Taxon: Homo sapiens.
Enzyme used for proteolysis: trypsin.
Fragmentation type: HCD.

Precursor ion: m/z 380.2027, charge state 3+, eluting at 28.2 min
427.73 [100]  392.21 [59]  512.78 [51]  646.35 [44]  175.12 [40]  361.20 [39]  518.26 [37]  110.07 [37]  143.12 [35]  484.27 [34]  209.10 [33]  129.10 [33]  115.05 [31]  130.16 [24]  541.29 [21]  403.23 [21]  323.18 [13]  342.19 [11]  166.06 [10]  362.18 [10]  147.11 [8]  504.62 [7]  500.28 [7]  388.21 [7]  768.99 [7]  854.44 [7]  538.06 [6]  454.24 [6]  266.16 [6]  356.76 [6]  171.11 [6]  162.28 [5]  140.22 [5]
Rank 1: GGGIAHKDLDR
Estimated probability: 99%
Also possible: -
PTMs: none; Chemical formula: C47H79N17O16; Theoretical neutral mass: 1137.5891 Da; Explained intensity: 81%; Protein: Branched-chain alpha-ketoacid dehydrogenase kinase (BCKDK, O14874); Location: 317-327; Taxon: Homo sapiens
Explained peaks: 175.12 y1 | 403.23 y3 | 518.26 y4 | 646.35 y5 | 392.21 y6++ | 854.44 y7 | 427.73 y7++ | 484.27 y8++ | 323.18 y8+++ | 512.78 y9++ | 342.19 y9+++ | 541.29 y10++ | 361.20 y10+++ | 115.05 b2 | 143.12 int GI-CO | 171.11 int GI | 209.10 int AH | 110.07 H immonium